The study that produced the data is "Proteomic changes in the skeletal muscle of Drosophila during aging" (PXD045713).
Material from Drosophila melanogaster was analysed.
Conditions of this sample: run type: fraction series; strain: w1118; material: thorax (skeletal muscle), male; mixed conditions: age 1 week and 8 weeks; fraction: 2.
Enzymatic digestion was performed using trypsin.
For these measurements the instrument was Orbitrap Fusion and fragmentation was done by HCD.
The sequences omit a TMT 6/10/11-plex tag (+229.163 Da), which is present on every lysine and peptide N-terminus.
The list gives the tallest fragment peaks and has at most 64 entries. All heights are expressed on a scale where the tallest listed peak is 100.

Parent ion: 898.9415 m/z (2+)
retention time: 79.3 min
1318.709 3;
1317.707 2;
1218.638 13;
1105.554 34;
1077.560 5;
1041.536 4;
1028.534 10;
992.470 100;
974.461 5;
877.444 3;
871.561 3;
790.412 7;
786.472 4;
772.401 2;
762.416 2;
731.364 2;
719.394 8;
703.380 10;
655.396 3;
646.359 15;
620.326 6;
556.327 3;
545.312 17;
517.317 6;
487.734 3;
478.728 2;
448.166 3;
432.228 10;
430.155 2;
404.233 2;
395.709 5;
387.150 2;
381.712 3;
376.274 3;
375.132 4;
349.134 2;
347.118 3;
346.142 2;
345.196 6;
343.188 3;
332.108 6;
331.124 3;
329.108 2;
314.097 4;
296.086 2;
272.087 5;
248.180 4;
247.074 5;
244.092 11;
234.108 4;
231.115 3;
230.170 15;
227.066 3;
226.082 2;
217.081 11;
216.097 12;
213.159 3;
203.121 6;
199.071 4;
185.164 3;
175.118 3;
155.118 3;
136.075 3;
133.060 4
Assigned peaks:
* 234.108 = y2 +QS
* 349.134 = y3 +D
* 345.196 = b1 +D
* 432.228 = b2 +S
* 545.312 = b3 +I
* 646.359 = b4 +T
* 703.380 = b5 +G
* 790.412 = b6 +S
* 877.444 = b7 +S
* 992.470 = b8 +D
* 1105.554 = b9 +I
* 1218.638 = b10 +I
* 1317.707 = b11 +V
* 216.097 = y2-H2O
* 217.081 = y2-NH3
* 331.124 = y3-H2O
* 332.108 = y3-NH3
* 772.401 = b6-H2O
* 974.461 = b8-H2O
* 404.233 = a2
* 517.317 = a3
* 762.416 = a6
* 1077.560 = a9
* 185.164 = internal-IV-CO
* 203.121 = internal-VM-CO
* 213.159 = internal-IV
* 231.115 = internal-VM
* 244.092 = internal-DQ
* 247.074 = internal-MD
* 346.142 = internal-VMD
* 347.118 = internal-GSSD
* 375.132 = internal-MDQ
* 230.170 = cleaved tag
* 1318.709 = b11 13C
Best candidate: DSITGSSDIIVMDQS
Confidence in the match: 99%
Error: -1.6 ppm | Share of listed intensity explained: 76% | Bond coverage: 13 of 14 | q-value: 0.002 | Source protein: Cullin-associated NEDD8-dissociated protein 1 (Cand1, Q9VKY2) | Location: 1234-1248 | Precursor neutral mass: 1795.868 Da